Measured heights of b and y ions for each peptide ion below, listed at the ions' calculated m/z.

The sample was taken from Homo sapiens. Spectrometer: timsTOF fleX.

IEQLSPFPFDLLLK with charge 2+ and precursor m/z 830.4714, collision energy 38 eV
[845.51,22] (y7)
[912.48,52] (b8)
[992.58,96] (y8)
[1089.63,100] (y9)
[1174.58,50] (b10)
[1176.67,72] (y10)
[1287.66,48] (b11)
[1289.75,87] (y11)

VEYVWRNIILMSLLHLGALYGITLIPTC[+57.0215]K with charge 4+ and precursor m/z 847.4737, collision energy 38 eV
[809.44,55] (b13 2+)
[832.46,48] (y7)
[833.43,49] (b6)
[885.50,72] (y16 2+)
[945.54,77] (y8)
[1002.57,30] (y9)
[1055.09,49] (b18 2+)
[1060.56,38] (b8)
[1107.62,68] (y20 2+)
[1111.63,35] (b19 2+)
[1193.16,100] (b20 2+)
[1221.67,67] (b21 2+)

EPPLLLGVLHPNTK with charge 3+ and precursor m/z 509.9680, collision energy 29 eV
[437.24,28] (b4)
[691.40,18] (b13 2+)
[865.49,56] (y8)
[978.57,100] (y9)
[1069.64,21] (b10)
[1091.66,33] (y10)
[1204.74,31] (y11)